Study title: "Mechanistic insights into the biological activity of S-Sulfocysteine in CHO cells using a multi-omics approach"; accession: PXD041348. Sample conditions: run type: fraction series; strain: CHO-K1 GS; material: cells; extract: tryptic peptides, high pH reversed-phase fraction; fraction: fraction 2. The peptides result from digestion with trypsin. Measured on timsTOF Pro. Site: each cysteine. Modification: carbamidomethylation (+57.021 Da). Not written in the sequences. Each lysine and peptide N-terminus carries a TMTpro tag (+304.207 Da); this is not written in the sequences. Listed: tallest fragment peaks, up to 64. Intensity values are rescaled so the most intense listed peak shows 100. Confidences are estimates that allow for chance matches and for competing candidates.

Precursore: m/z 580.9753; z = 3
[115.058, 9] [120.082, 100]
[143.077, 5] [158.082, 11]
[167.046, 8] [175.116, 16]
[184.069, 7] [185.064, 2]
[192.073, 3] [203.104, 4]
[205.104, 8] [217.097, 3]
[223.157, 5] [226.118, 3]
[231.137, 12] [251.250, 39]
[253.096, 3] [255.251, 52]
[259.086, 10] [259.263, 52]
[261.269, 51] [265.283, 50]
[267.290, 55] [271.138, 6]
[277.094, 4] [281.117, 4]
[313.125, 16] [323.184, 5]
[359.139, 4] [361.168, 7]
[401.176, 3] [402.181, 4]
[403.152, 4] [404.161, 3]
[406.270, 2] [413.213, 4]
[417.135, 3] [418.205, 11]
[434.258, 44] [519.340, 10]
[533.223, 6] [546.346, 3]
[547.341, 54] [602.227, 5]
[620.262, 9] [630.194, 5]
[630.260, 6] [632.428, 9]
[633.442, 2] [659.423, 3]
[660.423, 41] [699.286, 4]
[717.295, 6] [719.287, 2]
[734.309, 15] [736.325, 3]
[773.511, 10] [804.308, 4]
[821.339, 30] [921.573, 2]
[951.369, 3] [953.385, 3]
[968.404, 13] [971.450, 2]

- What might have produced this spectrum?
  ELILFSNSDNER (almost certain)

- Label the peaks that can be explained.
  120.082,imm F
547.341,b2
434.258,b1
660.423,b3
821.339,y7
175.116,y1
734.309,y6
968.404,y8
418.205,y3
519.340,a2
773.511,b4
632.428,a3
620.262,y5
361.168,y9 3+
533.223,y4
359.139,y6-NH3 2+
804.308,y7-NH3
401.176,y3-NH3
951.369,y8-NH3